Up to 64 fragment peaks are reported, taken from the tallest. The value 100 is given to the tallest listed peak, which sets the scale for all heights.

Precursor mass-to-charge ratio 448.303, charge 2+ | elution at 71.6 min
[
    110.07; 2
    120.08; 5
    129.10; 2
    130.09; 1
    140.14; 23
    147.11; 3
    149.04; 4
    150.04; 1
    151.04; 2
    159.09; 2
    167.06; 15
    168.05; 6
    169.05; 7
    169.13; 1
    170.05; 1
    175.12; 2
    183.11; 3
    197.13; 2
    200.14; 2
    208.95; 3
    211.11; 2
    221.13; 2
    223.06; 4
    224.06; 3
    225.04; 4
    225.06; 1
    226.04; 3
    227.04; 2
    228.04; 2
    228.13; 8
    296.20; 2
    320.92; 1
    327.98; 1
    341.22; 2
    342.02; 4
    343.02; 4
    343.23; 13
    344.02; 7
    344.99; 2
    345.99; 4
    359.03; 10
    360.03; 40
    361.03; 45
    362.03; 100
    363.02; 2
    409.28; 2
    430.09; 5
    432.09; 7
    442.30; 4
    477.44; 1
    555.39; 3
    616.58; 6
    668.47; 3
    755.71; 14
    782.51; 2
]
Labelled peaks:
mz,ion
129.10,y1-H2O+
130.09,y1-NH3+
147.11,y1+
200.14,a2+
211.11,b2-NH3+
228.13,b2+
341.22,b3+
343.23,y3+
442.30,y4+
555.39,y5+
668.47,y6+
782.51,y7+
Proposed sequence: LNILVPVK
Conf.: 0.90
Mods: none
Formula: C43H78N10O10
Intensity explained: 11%
Bonds covered: 6 of 7
Protein: Probable electron transfer flavoprotein subunit beta (A0A0F7SLP4)
Location: 9-16
Organism: Phaffia rhodozyma
Order not shown by the fragments: P6-V7

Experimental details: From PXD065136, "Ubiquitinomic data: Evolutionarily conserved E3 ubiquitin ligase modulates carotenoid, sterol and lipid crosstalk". This one is from Phaffia rhodozyma. The study asks how the E3 ubiquitin ligase PTR1 regulates carotenoid, sterol and lipid metabolism in the astaxanthin-producing yeast Xanthophyllomyces dendrorhous. Ubiquitinated peptides from wild-type strain CBS 6938 cells were compared with those from a PTR1-disrupted mutant. Sample details: strain: CBS 6938; material: cells; time: 12 h culture; extract: K-ε-GG ubiquitin remnant peptide enrichment. The digest was prepared with trypsin. The measurements used Q Exactive HF-X as the mass spectrometer and HCD for fragmentation.